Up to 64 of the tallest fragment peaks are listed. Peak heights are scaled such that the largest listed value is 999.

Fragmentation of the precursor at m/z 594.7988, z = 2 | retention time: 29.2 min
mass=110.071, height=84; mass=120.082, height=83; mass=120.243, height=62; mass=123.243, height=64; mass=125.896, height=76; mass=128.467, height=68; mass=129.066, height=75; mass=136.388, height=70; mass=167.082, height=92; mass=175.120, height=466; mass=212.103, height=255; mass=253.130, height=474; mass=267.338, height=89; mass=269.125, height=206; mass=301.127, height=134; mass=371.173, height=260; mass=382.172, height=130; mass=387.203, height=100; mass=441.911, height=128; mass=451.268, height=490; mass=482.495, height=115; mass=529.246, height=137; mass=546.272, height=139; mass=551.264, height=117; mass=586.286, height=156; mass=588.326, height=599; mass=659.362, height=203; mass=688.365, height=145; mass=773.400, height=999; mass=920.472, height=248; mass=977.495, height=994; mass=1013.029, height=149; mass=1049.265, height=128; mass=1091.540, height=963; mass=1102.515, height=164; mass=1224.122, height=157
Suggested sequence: PNGFNAHYLR - secure, 99%
Modifications: none
Formula: C54H77N17O14
Mass error: -0.5 ppm
Peak annotations: [(110.071, "Imm-H"), (120.082, "Imm-F"), (175.120, "y1+"), (212.103, "b2+"), (269.125, "b3+"), (301.127, "internal-HY"), (387.203, "y6++"), (451.268, "y3+"), (546.272, "y9++"), (586.286, "parent-NH3++"), (588.326, "y4+"), (659.362, "y5+"), (773.400, "y6+"), (920.472, "y7+"), (977.495, "y8+"), (1091.540, "y9+")]

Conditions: The biological source of the sample is Homo sapiens. The peptide ions were fragmented by HCD.